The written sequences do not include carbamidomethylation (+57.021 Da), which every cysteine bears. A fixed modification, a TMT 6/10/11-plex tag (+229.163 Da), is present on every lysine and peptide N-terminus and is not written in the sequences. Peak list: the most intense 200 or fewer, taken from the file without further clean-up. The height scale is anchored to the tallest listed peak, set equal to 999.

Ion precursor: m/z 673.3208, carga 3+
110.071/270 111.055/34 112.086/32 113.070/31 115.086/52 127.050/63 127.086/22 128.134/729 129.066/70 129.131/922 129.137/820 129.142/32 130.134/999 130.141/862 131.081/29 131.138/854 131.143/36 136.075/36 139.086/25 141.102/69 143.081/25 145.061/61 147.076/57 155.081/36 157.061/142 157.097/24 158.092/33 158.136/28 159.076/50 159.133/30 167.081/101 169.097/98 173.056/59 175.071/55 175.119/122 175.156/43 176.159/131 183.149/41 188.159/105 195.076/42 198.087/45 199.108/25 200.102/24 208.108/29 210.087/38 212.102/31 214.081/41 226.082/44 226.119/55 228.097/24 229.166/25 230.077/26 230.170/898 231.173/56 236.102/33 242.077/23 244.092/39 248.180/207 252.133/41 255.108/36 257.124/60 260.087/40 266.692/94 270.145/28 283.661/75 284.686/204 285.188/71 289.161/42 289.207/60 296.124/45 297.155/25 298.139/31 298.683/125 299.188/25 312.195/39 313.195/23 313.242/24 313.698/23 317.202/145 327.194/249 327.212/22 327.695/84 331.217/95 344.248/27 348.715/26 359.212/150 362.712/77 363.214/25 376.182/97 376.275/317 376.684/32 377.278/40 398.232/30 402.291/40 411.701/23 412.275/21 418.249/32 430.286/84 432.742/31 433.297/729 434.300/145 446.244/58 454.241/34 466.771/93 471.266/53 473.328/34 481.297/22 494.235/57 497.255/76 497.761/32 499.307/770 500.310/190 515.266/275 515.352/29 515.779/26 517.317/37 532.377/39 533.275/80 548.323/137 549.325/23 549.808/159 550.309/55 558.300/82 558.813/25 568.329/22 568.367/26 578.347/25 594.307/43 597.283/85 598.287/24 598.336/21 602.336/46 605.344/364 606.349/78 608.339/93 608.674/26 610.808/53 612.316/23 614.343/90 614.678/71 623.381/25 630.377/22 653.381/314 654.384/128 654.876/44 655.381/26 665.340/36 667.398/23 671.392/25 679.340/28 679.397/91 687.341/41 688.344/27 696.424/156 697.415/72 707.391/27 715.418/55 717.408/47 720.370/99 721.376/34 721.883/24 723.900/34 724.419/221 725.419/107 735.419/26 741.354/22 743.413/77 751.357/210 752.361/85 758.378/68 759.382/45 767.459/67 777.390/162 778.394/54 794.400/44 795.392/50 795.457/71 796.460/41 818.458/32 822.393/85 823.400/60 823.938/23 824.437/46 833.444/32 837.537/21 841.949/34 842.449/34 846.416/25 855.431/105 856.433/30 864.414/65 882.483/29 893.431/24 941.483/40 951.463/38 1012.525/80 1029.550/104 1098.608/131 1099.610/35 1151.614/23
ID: SLS[Phospho]PGAASSSSGDGDGK 99%
Modifications: phosphorylation on S3 | Chemical formula: C73[13C]8H135N20[15N]2O35P | Monoisotopic mass: 2016.9407 Da | Error: -0.1 ppm | Matched intensity: 58% | Bonds covered: 13 of 16 | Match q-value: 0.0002 | From protein: Zinc finger protein AEBP2 (AEBP2, Q6ZN18) | Residues: 139-155 | Observed mass: 2016.941 Da | Residues the ladder does not order: P4-G5
Interpreted peaks: tag reporter 130.134, tag reporter 129.131, tag ion 230.170, tag reporter 130.141, tag reporter 131.138, tag reporter 129.137, b3-H3PO4 499.307, tag reporter 128.134, y2 433.297, y4 605.344, y1 376.275, b5-H3PO4 653.381, b6-H3PO4 724.419, b5 751.357, b3-H3PO4 isotope 500.310, y6 777.390, b1 317.202, y2 isotope 434.300, y3 548.323, b5-H3PO4 isotope 654.384, b6-H3PO4 isotope 725.419, y5 720.370, b6 822.393, b5 isotope 752.361, b3 597.283, b2 430.286, y4 isotope 606.349, b7-H3PO4 795.457, a1 289.207, b6 isotope 823.400, tag ion isotope 231.173, internal-PGA 226.119, y6 isotope 778.394, a6 794.400, b7-H3PO4 isotope 796.460, y1 isotope 377.278, internal-SGD 260.087, a2 402.291, y8 951.463, tag reporter 131.143, y5 isotope 721.376, tag reporter 129.142, b8-H3PO4 882.483, b5-H3PO4 2nd isotope 655.381, internal-GDG 230.077, y7-H2O 846.416, internal-PGAA 297.155, internal-GAA 200.102, b3 isotope 598.287, b7 893.431, y3 isotope 549.325, internal-SGD-H2O 242.077, b2-H2O 412.275

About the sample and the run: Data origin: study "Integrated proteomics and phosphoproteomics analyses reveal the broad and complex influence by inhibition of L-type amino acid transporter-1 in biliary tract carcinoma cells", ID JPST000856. Taxonomy: Homo sapiens. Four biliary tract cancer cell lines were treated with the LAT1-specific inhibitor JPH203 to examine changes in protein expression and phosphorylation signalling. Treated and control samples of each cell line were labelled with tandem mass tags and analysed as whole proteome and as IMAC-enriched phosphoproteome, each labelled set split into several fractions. Recorded for this sample: strain: KKU-100; material: biliary tract cancer cells; extract: IMAC phosphopeptide enrichment. Protease used: trypsin. The data come from Q Exactive.